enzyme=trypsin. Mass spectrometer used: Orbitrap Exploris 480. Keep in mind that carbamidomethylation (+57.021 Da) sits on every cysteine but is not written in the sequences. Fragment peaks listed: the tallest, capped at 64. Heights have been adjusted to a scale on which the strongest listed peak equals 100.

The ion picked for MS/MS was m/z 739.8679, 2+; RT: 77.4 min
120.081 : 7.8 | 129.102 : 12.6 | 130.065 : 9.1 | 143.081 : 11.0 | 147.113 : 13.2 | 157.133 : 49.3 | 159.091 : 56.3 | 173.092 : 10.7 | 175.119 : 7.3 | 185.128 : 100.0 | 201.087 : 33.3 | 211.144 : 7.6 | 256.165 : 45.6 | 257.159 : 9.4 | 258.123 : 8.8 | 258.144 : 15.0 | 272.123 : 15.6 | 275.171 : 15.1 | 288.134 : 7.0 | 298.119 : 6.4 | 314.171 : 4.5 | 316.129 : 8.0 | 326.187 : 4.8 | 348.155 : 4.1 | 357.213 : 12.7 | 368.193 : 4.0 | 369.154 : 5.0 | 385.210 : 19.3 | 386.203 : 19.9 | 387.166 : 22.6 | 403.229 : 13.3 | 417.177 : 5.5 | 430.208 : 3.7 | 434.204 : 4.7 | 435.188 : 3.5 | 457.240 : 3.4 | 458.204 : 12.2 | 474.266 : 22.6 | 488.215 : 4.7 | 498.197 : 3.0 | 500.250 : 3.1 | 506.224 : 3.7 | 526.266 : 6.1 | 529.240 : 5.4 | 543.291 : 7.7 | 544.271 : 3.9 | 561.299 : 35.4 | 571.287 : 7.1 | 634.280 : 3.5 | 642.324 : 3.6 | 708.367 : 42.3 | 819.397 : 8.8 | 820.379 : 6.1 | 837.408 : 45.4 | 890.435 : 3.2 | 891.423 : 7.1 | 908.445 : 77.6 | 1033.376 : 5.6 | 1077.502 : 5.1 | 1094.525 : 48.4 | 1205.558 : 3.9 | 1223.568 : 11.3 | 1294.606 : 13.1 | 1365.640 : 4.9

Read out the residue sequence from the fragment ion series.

For precursor m/z 739.8679 and charge 2+: neutral mass 1477.721 Da.

In the y series, reading runs from the C-terminus and begins at water plus a proton (19.018):
y1 147.113: +128.095 = K
y2 275.171: +128.058 = Q
y3 403.229: +128.058 = Q
y4 474.266: +71.037 = A
y5 561.299: +87.033 = S
y6 708.367: +147.068 = F
y7 837.408: +129.041 = E
y8 908.445: +71.037 = A
y9 1094.525: +186.080 = W
y10 1223.568: +129.043 = E
y11 1294.606: +71.038 = A
y12 1365.640: +71.034 = A
Remainder from the last y ion to MH+: 113.09 = L/I

b ions read from the N-terminal end; the starting point is a proton (1.007):
b2 185.128: +184.121 = a gap that could be A + L/I
b3 256.165: +71.037 = A
b4 385.210: +129.045 = E
b5 571.287: +186.077 = W
b6 642.324: +71.037 = A

For the matched peptide, LAAEWAEFSAQQK, the calculated mass is 1477.720 Da. The steps do not tell L from I, so the letters chosen there are not shown by the ladders.

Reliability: firm, 99%
Interpreted peaks:
| m/z | ion |
|---|---|
| 120.081 | F immonium |
| 129.102 | y1-18 |
| 143.081 | int(AA) |
| 147.113 | y1 |
| 157.133 | a2 |
| 159.091 | W immonium |
| 173.092 | int(AE-28) |
| 185.128 | b2 |
| 201.087 | int(AE) |
| 256.165 | b3 |
| 257.159 | y2-18 |
| 258.123 | int(WA) |
| 258.144 | y2-17 |
| 272.123 | int(AAE) |
| 275.171 | y2 |
| 288.134 | int(EW-28) |
| 298.119 | int(EW-18) |
| 316.129 | int(EW) |
| 348.155 | int(AEF) |
| 357.213 | a4 |
| 369.154 | int(AEW-18) |
| 385.210 | b4 |
| 386.203 | y3-17 |
| 387.166 | int(AEW) |
| 403.229 | y3 |
| 434.204 | int(FSAQ) |
| 435.188 | int(AEFS) |
| 457.240 | y4-17 |
| 458.204 | int(AAEW) |
| 474.266 | y4 |
| 543.291 | y5-18 |
| 544.271 | y5-17 |
| 561.299 | y5 |
| 571.287 | b5 |
| 642.324 | b6 |
| 708.367 | y6 |
| 819.397 | y7-18 |
| 820.379 | y7-17 |
| 837.408 | y7 |
| 890.435 | y8-18 |
| 891.423 | y8-17 |
| 908.445 | y8 |
| 1077.502 | y9-17 |
| 1094.525 | y9 |
| 1205.558 | y10-18 |
| 1223.568 | y10 |
| 1294.606 | y11 |
| 1365.640 | y12 |